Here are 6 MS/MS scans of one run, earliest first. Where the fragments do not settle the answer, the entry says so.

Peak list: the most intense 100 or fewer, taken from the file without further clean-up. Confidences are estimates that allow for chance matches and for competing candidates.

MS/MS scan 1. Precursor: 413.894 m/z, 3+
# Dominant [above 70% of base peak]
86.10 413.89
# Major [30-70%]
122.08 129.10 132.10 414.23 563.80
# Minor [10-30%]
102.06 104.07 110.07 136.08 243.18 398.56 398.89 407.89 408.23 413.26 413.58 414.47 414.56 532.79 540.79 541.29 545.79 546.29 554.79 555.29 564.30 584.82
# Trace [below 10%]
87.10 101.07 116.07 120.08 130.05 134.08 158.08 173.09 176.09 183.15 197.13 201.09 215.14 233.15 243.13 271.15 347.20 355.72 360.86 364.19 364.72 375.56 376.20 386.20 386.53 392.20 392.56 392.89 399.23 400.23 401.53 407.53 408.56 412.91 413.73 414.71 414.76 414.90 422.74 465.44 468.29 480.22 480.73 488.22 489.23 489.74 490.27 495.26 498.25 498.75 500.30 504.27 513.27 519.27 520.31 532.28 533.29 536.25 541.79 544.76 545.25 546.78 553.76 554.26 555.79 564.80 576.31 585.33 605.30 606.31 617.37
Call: unassigned

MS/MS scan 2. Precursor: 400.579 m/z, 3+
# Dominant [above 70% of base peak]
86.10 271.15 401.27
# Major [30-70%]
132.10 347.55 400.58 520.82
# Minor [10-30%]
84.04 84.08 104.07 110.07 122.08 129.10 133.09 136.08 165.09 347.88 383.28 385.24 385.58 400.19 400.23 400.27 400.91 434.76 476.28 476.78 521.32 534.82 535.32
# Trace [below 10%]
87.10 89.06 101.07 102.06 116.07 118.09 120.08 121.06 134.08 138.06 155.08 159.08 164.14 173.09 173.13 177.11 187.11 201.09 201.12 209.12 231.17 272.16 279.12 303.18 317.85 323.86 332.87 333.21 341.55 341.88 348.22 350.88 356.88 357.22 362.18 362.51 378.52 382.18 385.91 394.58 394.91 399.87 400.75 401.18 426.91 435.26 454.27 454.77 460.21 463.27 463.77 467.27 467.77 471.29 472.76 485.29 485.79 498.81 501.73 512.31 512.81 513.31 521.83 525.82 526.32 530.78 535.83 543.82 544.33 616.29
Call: REANRLKTVL
Match confidence: 80%
Next best: anything else (prob. 20%)
Peak labels:
m/z 132.10: y1
m/z 231.17: y2
m/z 434.76: b7^2
m/z 485.29: b8^2
m/z 534.82: b9^2
m/z 476.28: b8-18^2
m/z 525.82: b9-18^2
m/z 394.58: parent-18^3
m/z 394.91: parent-17^3
m/z 400.58: parent^3
m/z 84.04: E-18 immonium
m/z 84.08: K-17 immonium
m/z 86.10: L/I immonium
m/z 102.06: E immonium
m/z 87.10: L/I immonium+i
m/z 400.91: parent^3+i
m/z 435.26: b7^2+i
m/z 476.78: b8-18^2+i
m/z 485.79: b8^2+i
m/z 526.32: b9-18^2+i
m/z 535.32: b9^2+i

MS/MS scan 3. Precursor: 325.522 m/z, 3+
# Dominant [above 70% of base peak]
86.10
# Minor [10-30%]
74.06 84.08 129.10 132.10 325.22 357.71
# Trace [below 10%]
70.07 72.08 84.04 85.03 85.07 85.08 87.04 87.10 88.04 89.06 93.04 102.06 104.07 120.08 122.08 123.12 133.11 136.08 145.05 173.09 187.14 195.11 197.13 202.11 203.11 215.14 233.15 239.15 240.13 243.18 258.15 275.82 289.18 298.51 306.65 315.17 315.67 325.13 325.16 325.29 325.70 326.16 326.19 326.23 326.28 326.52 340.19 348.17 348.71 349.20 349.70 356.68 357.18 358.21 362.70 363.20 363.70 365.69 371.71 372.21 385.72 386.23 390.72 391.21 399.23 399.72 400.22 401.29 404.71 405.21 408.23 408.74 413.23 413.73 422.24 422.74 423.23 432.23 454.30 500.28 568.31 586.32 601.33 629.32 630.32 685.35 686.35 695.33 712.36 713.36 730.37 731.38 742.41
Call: KEKGGELTL
Match confidence: 80%
Next best: KENKELTL (prob. 10%); anything else (prob. 10%)
The evidence is split between these peptides.
Peak labels, taking the likeliest candidate:
m/z 132.10: y1
m/z 233.15: y2
m/z 258.15: b2
m/z 500.28: b5
m/z 629.32: b6
m/z 315.17: b6^2
m/z 742.41: b7
m/z 371.71: b7^2
m/z 422.24: b8^2
m/z 215.14: y2-18
m/z 240.13: b2-18
m/z 306.65: b6-17^2
m/z 362.70: b7-18^2
m/z 363.20: b7-17^2
m/z 413.23: b8-18^2
m/z 601.33: a6
m/z 74.06: T immonium
m/z 84.04: E-18 immonium
m/z 84.08: K-17 immonium
m/z 86.10: L/I immonium
m/z 102.06: E immonium
m/z 85.08: K-17 immonium+i
m/z 87.10: L/I immonium+i
m/z 133.11: y1+i
m/z 315.67: b6^2+i
m/z 363.70: b7-17^2+i
m/z 372.21: b7^2+i
m/z 413.73: b8-18^2+i
m/z 422.74: b8^2+i
m/z 630.32: b6+i

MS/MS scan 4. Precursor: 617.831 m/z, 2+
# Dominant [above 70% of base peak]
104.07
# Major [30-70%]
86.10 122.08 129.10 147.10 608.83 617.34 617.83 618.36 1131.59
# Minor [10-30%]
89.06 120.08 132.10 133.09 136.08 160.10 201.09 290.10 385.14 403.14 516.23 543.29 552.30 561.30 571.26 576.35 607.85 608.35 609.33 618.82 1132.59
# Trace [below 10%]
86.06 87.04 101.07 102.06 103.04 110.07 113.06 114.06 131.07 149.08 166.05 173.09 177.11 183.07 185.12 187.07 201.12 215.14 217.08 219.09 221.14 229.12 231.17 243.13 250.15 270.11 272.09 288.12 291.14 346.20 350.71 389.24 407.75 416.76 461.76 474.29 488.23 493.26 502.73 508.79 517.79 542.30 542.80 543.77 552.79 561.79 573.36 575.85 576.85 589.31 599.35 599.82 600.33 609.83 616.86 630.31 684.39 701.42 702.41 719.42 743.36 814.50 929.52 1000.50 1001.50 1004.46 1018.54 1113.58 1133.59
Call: no reliable match

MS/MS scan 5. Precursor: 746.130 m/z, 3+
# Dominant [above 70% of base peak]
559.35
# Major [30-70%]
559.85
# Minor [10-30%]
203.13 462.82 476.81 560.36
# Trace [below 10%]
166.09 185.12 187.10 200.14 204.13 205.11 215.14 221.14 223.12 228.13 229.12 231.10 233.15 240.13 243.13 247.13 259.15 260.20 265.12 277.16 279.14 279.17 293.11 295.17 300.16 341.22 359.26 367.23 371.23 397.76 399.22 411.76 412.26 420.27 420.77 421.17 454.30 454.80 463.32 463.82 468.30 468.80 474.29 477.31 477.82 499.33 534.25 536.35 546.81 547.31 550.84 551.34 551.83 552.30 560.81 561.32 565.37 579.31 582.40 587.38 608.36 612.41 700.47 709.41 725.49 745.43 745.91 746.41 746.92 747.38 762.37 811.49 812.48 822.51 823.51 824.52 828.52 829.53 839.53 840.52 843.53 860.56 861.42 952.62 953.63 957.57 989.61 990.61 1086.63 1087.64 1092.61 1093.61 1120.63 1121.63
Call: no confident match

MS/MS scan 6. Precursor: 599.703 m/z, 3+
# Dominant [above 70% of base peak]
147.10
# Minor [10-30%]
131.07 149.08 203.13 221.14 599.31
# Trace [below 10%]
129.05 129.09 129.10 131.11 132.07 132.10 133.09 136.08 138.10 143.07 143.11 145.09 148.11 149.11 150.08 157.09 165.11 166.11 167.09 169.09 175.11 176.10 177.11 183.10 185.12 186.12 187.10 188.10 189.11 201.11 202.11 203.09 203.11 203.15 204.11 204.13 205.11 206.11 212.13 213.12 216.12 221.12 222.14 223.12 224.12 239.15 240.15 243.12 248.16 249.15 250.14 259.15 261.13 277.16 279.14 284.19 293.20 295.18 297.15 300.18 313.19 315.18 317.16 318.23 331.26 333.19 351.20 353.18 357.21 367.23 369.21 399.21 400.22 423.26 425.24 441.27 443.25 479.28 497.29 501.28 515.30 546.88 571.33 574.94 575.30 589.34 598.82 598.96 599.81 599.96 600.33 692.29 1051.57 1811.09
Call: unassigned

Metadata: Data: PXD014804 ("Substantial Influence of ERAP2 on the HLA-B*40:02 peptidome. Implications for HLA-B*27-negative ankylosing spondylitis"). The sample was prepared from Homo sapiens. Sample conditions: strain: HMy2.C1R transfected with HLA-B*40:02; material: B lymphoblastoid cells; extract: HLA class I-bound peptides (W6/32 immunoaffinity, acid elution). Note that the peptides were measured with no protease digestion. Fragmentation by HCD; spectra measured on Q Exactive.